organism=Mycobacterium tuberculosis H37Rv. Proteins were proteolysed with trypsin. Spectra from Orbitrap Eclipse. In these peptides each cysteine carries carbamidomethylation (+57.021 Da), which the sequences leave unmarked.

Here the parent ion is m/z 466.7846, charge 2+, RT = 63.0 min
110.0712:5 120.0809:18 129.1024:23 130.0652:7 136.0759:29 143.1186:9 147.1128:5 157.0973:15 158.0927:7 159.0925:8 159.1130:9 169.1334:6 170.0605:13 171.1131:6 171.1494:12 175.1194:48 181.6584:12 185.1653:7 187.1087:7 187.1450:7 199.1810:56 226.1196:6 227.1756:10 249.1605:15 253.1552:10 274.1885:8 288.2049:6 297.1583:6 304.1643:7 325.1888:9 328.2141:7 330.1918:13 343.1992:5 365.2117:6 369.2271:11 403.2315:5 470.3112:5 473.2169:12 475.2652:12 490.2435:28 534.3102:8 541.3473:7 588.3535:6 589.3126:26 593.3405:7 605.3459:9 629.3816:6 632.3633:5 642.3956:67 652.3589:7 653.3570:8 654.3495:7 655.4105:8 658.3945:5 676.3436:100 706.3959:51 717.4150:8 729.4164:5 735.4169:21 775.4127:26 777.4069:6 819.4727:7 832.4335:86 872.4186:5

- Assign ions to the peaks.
  y1 (175.1194) | y2 (274.1885) | y4 (534.3102) | y5 (605.3459) | y6 (706.3959) | y7 (819.4727) | b2 (227.1756) | y1-NH3 (158.0927) | y4-CH4SO (470.3112) | y5-CH4SO (541.3473) | y6-CH4SO (642.3956) | a2 (199.1810)

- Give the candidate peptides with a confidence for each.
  {"LITAM(ox)IVR": "very strong, 99%"}
Probably mixed in: VGVSVWER, charge 2, m/z 466.25; its peaks: b2 (157.0973) | y2 (304.1643) | b4 (343.1992) | y3 (490.2435) | y4 (589.3126) | y5 (676.3436) | y6 (775.4127) | y7 (832.4335)